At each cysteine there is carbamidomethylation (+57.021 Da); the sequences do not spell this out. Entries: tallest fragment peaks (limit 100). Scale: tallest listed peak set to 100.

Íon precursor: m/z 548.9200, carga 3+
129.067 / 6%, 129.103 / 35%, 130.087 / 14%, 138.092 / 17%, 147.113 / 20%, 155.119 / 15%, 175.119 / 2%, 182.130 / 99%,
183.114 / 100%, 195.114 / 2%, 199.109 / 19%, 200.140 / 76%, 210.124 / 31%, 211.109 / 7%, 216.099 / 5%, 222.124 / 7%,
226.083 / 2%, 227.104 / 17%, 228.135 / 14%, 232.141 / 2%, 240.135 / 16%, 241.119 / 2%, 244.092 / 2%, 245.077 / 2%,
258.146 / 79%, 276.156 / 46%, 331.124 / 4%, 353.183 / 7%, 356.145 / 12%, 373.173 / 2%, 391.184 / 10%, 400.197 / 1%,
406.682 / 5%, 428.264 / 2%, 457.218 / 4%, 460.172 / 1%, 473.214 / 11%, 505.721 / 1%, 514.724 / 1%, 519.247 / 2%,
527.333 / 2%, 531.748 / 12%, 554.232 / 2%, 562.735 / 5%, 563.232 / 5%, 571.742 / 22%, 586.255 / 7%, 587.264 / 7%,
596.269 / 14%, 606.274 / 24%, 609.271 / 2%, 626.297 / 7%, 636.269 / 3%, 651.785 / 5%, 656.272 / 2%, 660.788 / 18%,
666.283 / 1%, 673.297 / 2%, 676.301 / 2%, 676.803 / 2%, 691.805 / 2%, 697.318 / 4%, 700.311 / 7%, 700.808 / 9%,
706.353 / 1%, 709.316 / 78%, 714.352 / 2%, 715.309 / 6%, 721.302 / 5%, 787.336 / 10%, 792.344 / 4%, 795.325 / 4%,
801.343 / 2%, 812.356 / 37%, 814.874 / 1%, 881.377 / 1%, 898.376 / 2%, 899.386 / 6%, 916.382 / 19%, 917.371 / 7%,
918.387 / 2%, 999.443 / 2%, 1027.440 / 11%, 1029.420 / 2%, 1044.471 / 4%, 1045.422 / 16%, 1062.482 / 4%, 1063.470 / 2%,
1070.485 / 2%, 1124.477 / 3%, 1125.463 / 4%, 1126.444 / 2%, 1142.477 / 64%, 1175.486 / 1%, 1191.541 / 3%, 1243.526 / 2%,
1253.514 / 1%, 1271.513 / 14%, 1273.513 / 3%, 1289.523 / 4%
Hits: {"QVPEENRADSQDEK": "confident, 99%"}
Calculated mass: 1643.7387 Da | Precursor error: -0.3 ppm | Order taken from the database: Q1-V2
Peak labels:
| m/z | ion |
|---|---|
| 129.10 | y1-H2O |
| 130.09 | y1-NH3 |
| 147.11 | y1 |
| 199.11 | internal PE-CO |
| 200.14 | a2 |
| 210.12 | b2-H2O |
| 211.11 | b2-NH3 |
| 216.10 | internal SQ |
| 226.08 | internal EN-H2O |
| 227.10 | internal PE |
| 228.14 | b2 |
| 244.09 | internal EN |
| 245.08 | internal DE |
| 258.15 | y2-H2O |
| 276.16 | y2 |
| 331.12 | internal DSQ |
| 356.15 | internal PEE |
| 373.17 | y3-H2O |
| 391.18 | y3 |
| 400.20 | internal ENR |
| 457.22 | internal NRAD |
| 460.17 | internal SQDE |
| 473.21 | y12+++ |
| 519.25 | y4 |
| 531.75 | y9++ |
| 587.26 | y10-H2O++ |
| 596.27 | y10++ |
| 606.27 | y5 |
| 651.79 | y11-H2O++ |
| 660.79 | y11++ |
| 676.30 | b12-H2O++ |
| 676.80 | b12-H2O++ isotope |
| 697.32 | b6 |
| 700.31 | y12-H2O++ |
| 700.81 | y12-NH3++ |
| 709.32 | y12++ |
| 721.30 | y6 |
| 792.34 | y7 |
| 1044.47 | y9-H2O |
| 1062.48 | y9 |
| 1191.54 | y10 |

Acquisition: The biological material was derived from Homo sapiens. Frag. method: HCD.